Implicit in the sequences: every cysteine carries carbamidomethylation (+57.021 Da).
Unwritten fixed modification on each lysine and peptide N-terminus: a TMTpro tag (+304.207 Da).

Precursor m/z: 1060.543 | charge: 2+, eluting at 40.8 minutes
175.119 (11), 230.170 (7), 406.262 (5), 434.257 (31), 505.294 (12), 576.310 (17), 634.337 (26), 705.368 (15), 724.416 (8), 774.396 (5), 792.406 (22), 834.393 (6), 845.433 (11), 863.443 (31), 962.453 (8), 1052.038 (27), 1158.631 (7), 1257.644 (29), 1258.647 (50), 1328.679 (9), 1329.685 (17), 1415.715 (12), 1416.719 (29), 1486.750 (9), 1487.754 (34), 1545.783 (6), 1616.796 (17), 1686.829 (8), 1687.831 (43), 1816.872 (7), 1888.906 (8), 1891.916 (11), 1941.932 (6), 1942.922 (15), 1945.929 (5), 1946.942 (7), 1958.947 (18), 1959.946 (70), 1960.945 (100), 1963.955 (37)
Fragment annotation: 175.12 [y1 +R] | 576.31 [y5] | 834.39 [y7 +EE] | 962.45 [y8 +Q] | 1257.64 [y11 +PVV] | 1328.68 [y12 +A] | 1486.75 [y14 +AS] | 1686.83 [y16 +AE] | 434.26 [b1 +E] | 505.29 [b2 +A] | 634.34 [b3 +E] | 705.37 [b4 +A] | 792.41 [b5 +S] | 863.44 [b6 +A] | 1158.63 [b9 +PVV] | 774.40 [b5-H2O] | 845.43 [b6-H2O] | 406.26 [a1] | 1052.04 [precursor-NH3^2]
Peptide call: EAEASAPVVQEESSINR
Confidence: confident, 99%
Runners-up: none found
Elemental formula: C82[13C]7H147N23[15N]2O34 | Explained intensity: 36% | Cleavages seen: 10 of 16 | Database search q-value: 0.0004 | From protein: PHD finger protein 24 (Phf24, Q80TL4) | Location: 60-76 | Measured neutral mass: 2119.071 Da | Stretches of unproven order: P7-V9, S13-N16

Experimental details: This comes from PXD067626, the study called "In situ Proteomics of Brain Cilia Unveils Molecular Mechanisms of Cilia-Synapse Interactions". Sampled organism(s): Mus musculus. Digestion was done with trypsin. Precursors were fragmented using HCD.